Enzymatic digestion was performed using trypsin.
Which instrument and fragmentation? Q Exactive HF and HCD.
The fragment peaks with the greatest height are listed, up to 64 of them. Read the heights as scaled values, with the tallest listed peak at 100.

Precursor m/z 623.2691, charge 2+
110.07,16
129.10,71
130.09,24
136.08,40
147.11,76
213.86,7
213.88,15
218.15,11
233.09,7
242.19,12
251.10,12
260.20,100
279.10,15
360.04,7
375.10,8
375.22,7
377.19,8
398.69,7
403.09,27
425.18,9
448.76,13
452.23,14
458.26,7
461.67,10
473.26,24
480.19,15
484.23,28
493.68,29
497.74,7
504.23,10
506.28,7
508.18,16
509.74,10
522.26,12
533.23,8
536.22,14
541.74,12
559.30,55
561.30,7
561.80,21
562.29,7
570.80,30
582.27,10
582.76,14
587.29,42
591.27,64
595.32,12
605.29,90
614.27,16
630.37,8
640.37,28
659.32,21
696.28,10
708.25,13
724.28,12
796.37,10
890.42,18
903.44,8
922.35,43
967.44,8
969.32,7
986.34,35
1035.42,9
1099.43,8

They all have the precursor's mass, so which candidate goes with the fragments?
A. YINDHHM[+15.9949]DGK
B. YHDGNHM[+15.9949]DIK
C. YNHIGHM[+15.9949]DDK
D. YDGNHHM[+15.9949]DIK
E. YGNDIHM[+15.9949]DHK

D. Per candidate, the matched b and y ions number 3 for A, 10 for B, 3 for C, 15 for D and 5 for E.

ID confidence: very high, 99%
Labelled peaks: y1 (147.11) | y2 (260.20) | y3 (375.22) | y4 (522.26) | y5 (659.32) | y6 (796.37) | y6++ (398.69) | y8 (967.44) | y8++ (484.23) | y9++ (541.74) | b2 (279.10) | b6 (724.28) | b8 (986.34) | b8++ (493.68) | b9 (1099.43) | y1-H2O (129.10) | y1-NH3 (130.09) | y2-H2O (242.19) | y4-CH4SO (458.26) | y5-CH4SO (595.32) | y8-CH4SO (903.44) | y8-CH4SO++ (452.23) | y9-CH4SO++ (509.74) | y9-NH3++ (533.23) | b8-CH4SO (922.35) | b8-NH3 (969.32) | a2 (251.10) | a6 (696.28) | prec-CH4SO++ (591.27) | prec-H2O++ (614.27) | imm. H (110.07) | imm. Y (136.08)